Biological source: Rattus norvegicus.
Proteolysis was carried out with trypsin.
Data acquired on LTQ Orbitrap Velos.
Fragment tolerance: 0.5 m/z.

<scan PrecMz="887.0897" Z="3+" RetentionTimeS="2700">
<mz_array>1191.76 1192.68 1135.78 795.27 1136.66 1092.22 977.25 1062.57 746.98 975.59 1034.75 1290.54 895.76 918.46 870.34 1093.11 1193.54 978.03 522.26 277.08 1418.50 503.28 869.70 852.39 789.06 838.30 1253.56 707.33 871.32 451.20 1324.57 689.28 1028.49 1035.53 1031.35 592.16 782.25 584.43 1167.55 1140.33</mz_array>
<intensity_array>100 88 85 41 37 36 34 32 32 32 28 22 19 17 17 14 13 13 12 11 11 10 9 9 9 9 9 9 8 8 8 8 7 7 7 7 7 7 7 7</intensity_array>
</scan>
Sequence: FELSDDYPSLPSMGWTSKDVGSLK, probability 0.90
Modified residues: none | Formula: C119H179N27O40S | Monoisotopic mass: 2658.2523 Da | Intensity explained: 57% | Backbone bonds with an ion: 8 of 23 | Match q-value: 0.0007 | Protein: Beta-crystallin A2 (Cryba2, F7ET28) | Location: 121-144 | Taxon: Rattus norvegicus | Measured neutral mass: 2658.247 Da
Ion assignments:
277.08	b2
503.28	y5
584.43	b10^2+
592.16	b5
707.33	b6
746.98	y14^2+
795.27	y22^3+
852.39	b7-H2O
870.34	b7
871.32	b7 M+1
895.76	y17^2+
977.25	y18^2+
1034.75	y19^2+
1092.22	y20^2+
1135.78	y21^2+
1167.55	b10
1191.76	b22-H2O^2+ or y22^2+
1290.54	y12-H2O